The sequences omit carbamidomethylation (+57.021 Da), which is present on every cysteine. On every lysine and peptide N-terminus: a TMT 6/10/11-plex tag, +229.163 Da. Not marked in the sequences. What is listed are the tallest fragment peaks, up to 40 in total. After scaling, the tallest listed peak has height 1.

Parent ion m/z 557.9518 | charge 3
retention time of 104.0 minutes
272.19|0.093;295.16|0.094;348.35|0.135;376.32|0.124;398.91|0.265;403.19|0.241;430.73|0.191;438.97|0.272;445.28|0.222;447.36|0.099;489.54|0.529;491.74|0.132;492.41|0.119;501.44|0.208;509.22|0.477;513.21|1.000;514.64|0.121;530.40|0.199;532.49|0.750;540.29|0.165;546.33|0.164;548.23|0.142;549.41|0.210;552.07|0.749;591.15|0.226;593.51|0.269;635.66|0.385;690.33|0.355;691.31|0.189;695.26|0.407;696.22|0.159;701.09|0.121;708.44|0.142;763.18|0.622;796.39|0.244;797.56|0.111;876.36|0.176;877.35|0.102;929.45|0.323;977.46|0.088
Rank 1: FVDVWTYEMPR
Probability correct: 99%
Alternative assignments: none
Mods: only the fixed ones | Chemical formula: C76[13C]4H115N16[15N]O20S | Monoisotopic mass: 1670.8330 Da | Precursor error: +0.4 ppm | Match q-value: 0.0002 | Neutral mass: 1670.834 Da
Peak assignments:
272.19: y2
403.19: y3
695.26: y5
348.35: y5²⁺
796.39: y6
398.91: y6²⁺
491.74: y7²⁺
591.15: b3
690.33: b4
876.36: b5
438.97: b5²⁺
977.46: b6
489.54: b6²⁺
635.66: b8²⁺
701.09: b9²⁺
532.49: y4 or y8-H2O²⁺
552.07: p-H2O³⁺
691.31: b4 M+1
696.22: y5 M+1
797.56: y6 M+1
877.35: b5 M+1

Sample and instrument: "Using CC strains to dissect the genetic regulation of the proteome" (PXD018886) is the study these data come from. Sample organism: Mus musculus. Sample conditions: material: liver; strain: Collaborative Cross inbred strains (mixed); mixed: 10 Collaborative Cross mice of both sexes plus pooled reference channel. Protein digestion was performed with trypsin. Precursors were fragmented using CID; instrument: Orbitrap Fusion Lumos. Fragment tolerance: 0.5 m/z.